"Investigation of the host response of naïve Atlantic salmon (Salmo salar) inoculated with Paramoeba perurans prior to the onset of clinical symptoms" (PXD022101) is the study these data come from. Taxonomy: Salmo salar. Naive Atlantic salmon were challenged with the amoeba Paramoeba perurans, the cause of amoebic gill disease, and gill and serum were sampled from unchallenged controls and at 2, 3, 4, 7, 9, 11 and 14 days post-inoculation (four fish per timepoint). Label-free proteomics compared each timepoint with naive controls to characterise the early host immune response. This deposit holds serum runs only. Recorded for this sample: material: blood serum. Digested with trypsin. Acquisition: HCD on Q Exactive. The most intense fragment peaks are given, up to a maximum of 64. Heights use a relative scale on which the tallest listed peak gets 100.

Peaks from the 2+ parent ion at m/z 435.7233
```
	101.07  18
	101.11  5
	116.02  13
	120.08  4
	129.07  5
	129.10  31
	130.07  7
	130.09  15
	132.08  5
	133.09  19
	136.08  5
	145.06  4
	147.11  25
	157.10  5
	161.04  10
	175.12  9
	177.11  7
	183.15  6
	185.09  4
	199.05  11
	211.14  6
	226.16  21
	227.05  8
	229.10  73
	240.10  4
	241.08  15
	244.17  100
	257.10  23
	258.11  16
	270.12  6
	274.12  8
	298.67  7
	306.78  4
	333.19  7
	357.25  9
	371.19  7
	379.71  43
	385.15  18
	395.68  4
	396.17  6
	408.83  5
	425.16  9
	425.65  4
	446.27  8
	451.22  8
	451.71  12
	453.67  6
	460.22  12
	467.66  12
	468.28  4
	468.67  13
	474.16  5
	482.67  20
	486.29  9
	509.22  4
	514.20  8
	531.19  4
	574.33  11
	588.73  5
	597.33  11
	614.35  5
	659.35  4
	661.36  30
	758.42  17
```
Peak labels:
- immonium K, 101.11
- y1-H2O, 129.10
- y1-NH3, 130.09
- y1, 147.11
- y2-H2O, 226.16
- y2, 244.17
- b2, 274.12
- y3, 357.25
- b3, 385.15
- int. Q[Ammonia-loss]EIP, 451.22
- y4-H2O, 468.28
- y4, 486.29
- b4, 514.20
- y5, 597.33
Plausible peptides: {"C[Carbamidomethyl]LQ[Ammonia-loss]EIPK": 0.60}
Observed mass: 869.432 Da